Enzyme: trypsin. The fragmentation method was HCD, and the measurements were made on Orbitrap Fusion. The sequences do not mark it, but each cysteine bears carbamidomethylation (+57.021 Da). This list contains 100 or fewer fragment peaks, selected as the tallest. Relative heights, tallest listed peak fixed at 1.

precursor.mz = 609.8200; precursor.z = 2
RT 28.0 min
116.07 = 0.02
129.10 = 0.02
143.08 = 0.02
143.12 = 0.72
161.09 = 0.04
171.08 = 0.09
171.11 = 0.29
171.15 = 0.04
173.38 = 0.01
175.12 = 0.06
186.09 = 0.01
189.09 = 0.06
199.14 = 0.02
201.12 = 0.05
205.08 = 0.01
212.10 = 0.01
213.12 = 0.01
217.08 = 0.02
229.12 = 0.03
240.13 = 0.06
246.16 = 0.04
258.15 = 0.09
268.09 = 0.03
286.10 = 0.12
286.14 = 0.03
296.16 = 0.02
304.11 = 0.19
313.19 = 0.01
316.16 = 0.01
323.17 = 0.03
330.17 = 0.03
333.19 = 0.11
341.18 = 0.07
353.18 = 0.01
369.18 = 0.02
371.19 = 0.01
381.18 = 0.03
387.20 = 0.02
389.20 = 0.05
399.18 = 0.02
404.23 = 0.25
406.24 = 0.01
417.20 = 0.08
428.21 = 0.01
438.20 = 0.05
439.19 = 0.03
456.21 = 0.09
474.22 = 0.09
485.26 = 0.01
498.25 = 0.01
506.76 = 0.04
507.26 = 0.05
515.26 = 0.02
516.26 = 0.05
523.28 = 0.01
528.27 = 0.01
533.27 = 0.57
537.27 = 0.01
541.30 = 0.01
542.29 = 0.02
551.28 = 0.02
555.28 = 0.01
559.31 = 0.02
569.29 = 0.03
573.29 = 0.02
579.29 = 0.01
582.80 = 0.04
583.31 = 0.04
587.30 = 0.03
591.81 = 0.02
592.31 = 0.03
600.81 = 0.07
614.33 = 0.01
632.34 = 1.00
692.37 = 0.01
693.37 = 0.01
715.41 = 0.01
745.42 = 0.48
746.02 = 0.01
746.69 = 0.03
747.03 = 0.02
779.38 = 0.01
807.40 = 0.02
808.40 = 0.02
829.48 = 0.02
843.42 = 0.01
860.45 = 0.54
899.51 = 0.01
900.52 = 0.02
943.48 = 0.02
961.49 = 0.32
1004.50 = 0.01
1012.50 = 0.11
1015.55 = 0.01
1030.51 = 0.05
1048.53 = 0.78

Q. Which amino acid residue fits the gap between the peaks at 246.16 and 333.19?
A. Spacing 87.03 -> serine (S), residue mass 87.03.

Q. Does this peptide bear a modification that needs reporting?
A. No, there is none to report.

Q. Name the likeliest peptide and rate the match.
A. GISTDIVEASAR
Posterior probability: 0.99

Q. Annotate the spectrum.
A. 632.34 y6 | 1048.53 y10 | 143.12 a2 | 533.27 y5 | 860.45 y8 | 745.42 y7 | 961.49 y9 | 171.11 b2 | 404.23 y4 | 304.11 int. STD | 286.10 int. STD-H2O | 333.19 y3 | 258.15 b3 | 456.21 b5-H2O | 171.08 int. ST-H2O | 474.22 b5 | 417.20 int. ISTD | 600.81 parent-H2O(2+) | 341.18 b4-H2O | 175.12 y1 | 189.09 int. ST | 240.13 b3-H2O | 201.12 int. IS | 1030.51 y10-H2O | 161.09 int. ST-CO | 246.16 y2 | 229.12 int. DI | 330.17 int. TDI | 587.30 b6 | 569.29 b6-H2O | 515.26 y5-H2O | 559.31 a6 | 217.08 int. TD | 387.20 y4-NH3 | 943.48 y9-H2O | 316.16 y3-NH3 | 843.42 y8-NH3